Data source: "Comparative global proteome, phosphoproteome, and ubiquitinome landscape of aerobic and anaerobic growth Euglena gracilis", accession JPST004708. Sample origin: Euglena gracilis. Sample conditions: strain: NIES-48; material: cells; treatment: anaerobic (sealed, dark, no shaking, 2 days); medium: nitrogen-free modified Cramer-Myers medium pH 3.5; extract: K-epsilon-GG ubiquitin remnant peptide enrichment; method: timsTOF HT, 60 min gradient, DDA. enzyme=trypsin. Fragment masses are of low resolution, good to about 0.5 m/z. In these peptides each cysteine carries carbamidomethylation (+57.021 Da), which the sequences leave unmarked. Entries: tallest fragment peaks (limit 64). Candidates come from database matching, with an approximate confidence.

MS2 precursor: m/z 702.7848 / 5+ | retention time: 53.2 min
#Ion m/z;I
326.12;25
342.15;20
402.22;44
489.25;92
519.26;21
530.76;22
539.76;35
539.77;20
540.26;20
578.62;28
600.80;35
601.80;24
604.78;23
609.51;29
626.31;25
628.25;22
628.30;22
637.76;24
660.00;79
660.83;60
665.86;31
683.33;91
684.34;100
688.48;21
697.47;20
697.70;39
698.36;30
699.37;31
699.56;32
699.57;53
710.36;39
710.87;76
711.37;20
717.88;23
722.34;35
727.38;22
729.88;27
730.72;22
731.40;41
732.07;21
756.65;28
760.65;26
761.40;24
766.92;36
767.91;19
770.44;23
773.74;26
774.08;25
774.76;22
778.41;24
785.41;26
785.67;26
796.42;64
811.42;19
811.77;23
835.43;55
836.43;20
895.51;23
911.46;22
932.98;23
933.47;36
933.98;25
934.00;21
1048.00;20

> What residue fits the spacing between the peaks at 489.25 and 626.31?
The separation is 137.06, consistent with histidine (H) at residue mass 137.06.

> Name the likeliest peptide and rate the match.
{"[Gln->pyro-Glu]-QFLVHNLKDLEVLLMYNKKYAAVIGHSVGAR": 0.99}

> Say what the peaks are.
342.15 [y(7)^2] | 402.22 [y(4)] | 489.25 [y(5)] | 519.26 [y(11)^2] | 539.76 [b(9)^2] | 600.80 [y(12)^2] | 626.31 [y(6)] | 660.00 [y(18)^3] | 683.33 [y(7)] | 697.70 [y(19)^3] | 699.56 [precursor-H2O^5] | 710.87 [b(12)^2] | 722.34 [b(6)] | 766.92 [b(13)^2] | 778.41 [y(8)-H2O] | 796.42 [y(8)] | 835.43 [b(7)] | 836.43 [b(7) iso1] | 895.51 [y(9)] | 933.47 [y(17)^2]

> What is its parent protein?
Large ribosomal subunit protein eL32 (A0A7L5NU91), residues 80 to 110.

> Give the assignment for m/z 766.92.
It is b(13)^2 at m/z 766.92: the first 13 residues (QFLVHNLKDLEVL), charge 2+.